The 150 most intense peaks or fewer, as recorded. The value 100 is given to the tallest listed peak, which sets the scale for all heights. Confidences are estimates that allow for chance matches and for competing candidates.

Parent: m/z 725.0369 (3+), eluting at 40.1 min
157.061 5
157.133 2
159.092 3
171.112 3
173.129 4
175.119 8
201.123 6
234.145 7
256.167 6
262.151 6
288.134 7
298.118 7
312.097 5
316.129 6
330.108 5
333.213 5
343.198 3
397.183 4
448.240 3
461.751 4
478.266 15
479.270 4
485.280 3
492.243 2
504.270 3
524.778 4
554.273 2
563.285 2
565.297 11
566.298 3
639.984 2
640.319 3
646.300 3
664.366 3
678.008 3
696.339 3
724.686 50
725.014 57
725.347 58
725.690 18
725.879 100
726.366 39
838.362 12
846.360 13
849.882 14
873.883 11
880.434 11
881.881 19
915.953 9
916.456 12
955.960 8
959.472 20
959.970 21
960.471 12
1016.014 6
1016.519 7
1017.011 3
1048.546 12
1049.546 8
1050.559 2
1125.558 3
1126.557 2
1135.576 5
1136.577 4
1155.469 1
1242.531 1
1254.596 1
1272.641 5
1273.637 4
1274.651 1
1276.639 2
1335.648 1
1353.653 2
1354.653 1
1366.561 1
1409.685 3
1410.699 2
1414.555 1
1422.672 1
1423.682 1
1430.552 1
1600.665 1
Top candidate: AALSAAAAHHHSPWTVSPFSK - very high, 99%
Molecular formula: C99H145N29O27; Monoisotopic mass: 2172.0865 Da; Mass error: +1.1 ppm; Explained intensity: 32%; Species: Mus musculus; Order not fixed by the main ion series: A6-H9, P13-T15, P18-F19, S20-K21
Identified fragments:
234.145  y2
478.266  y4
565.297  y5
664.366  y6
1048.546  y9
524.778  y9^2+
1135.576  y10
1272.641  y11
1409.685  y12
880.434  y16^2+
915.953  y17^2+
959.472  y18^2+
639.984  y18^3+
1016.014  y19^2+
256.167  b3
343.198  b4
1125.558  b12
563.285  b12^2+
696.339  y12-18^2+
554.273  b12-18^2+
173.129  LS-28 internal
201.123  LS internal
288.134  WT internal
159.092  imm. W
479.270  y4 isotope
566.298  y5 isotope
640.319  y18^3+ isotope
916.456  y17^2+ isotope
959.970  y18^2+ isotope
960.471  y18^2+ 2nd isotope
1016.519  y19^2+ isotope
1049.546  y9 isotope
1126.557  b12 isotope
1136.577  y10 isotope
1273.637  y11 isotope
1274.651  y11 2nd isotope
1410.699  y12 isotope

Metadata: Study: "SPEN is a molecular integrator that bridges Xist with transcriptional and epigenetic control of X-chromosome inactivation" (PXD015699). In terms of species, the sample is from Mus musculus. Conditions of this sample: material: nuclear extract; extract: GFP-trap immunoprecipitate. Proteins were subjected to digestion with trypsin. Run on Q Exactive HF-X, fragmented with HCD.